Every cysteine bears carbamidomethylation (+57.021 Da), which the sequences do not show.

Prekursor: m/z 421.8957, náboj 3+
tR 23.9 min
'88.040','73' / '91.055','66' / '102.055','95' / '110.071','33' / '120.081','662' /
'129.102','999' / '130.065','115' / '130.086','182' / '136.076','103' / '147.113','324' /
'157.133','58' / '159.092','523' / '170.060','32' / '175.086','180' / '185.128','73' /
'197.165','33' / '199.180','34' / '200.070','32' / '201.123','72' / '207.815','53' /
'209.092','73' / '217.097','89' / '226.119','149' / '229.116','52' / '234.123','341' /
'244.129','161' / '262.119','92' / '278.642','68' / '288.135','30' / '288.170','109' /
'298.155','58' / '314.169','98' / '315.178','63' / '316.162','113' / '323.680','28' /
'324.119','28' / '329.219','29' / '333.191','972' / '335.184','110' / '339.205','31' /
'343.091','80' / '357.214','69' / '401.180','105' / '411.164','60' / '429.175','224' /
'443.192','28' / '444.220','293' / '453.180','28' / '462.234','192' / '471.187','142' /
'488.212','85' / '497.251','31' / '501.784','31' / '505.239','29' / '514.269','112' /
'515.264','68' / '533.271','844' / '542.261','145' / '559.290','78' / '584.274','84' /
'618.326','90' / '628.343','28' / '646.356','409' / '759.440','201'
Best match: NFDKILAEWK (99%)
PTMs: none; Theoretical neutral mass: 1262.6659 Da; Precursor mass error: -0.5 ppm; Bonds covered: 7 of 9; Neutral mass: 1262.665 Da; Order not fixed by the main ion series: N1-F2, D3-K4
Identified fragments:
88.040: immonium D
102.055: immonium E
120.081: immonium F
129.102: y1-H2O
130.086: y1-NH3
147.113: y1
157.133: internal LA-CO
159.092: immonium W
185.128: internal LA
234.123: a2
244.129: internal DK
262.119: b2
314.169: internal LAE
316.162: y2-NH3
323.680: y5^2
333.191: y2
357.214: internal DKI
444.220: y3-H2O
462.234: y3
488.212: b4-NH3
501.784: y8^2
505.239: b4
515.264: y4-H2O
533.271: y4
559.290: b9^2
618.326: b5
628.343: y5-H2O
646.356: y5
759.440: y6

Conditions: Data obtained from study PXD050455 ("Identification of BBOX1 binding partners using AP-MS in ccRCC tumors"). The sample was prepared from Homo sapiens. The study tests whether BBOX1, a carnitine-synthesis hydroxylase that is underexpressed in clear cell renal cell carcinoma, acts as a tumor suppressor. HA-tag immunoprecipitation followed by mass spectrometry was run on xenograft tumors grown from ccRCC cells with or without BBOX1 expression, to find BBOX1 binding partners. Conditions of this sample: material: cell-derived xenograft tumor; extract: HA-agarose immunoprecipitate, tryptic digest. The peptides result from digestion with trypsin. MS/MS on Q Exactive HF, fragmentation by HCD.